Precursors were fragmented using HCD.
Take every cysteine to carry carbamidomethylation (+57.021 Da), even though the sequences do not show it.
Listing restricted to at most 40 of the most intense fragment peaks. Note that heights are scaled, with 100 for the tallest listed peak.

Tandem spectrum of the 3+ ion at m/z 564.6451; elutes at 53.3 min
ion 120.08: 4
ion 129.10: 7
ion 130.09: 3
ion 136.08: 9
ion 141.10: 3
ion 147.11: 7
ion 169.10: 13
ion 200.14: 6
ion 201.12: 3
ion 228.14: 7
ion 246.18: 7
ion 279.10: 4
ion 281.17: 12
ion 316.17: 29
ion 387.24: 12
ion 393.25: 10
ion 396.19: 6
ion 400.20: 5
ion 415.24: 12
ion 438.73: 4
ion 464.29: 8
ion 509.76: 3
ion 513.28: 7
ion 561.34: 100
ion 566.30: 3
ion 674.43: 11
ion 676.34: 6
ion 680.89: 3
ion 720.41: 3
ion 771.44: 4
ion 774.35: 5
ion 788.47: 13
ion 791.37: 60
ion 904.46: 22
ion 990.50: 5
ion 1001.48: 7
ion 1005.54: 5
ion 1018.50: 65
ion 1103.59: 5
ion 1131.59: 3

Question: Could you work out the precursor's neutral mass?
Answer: 1690.913 Da = 3 × (m/z − 1.00728).

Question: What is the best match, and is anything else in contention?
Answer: {"GADRIYDLNIPAFVK": "99%"}

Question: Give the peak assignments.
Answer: [(147.11, "y1"), (246.18, "y2"), (393.25, "y3"), (464.29, "y4"), (561.34, "y5"), (281.17, "y5²⁺"), (674.43, "y6"), (788.47, "y7"), (400.20, "b4"), (513.28, "b5"), (676.34, "b6"), (791.37, "b7"), (396.19, "b7²⁺"), (904.46, "b8"), (1018.50, "b9"), (509.76, "b9²⁺"), (1131.59, "b10"), (566.30, "b10²⁺"), (129.10, "y1-H2O"), (130.09, "y1-NH3"), (771.44, "y7-NH3"), (774.35, "b7-NH3"), (1001.48, "b9-NH3"), (990.50, "a9"), (1103.59, "a10"), (141.10, "internal-PA-CO"), (169.10, "internal-PA"), (200.14, "internal-LN-CO"), (228.14, "internal-LN"), (279.10, "internal-YD"), (316.17, "internal-PAF"), (415.24, "internal-PAFV"), (120.08, "immonium F"), (136.08, "immonium Y")]

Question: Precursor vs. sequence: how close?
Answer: The error is +5.4 ppm relative to the theoretical m/z of 564.6420.

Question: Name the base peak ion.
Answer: For m/z 561.34, the assignment is y5: the last 5 residues (PAFVK), charge 1+.

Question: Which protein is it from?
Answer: Cytoplasmic protein NCK2 (NCK2, O43639), residues 105 to 119.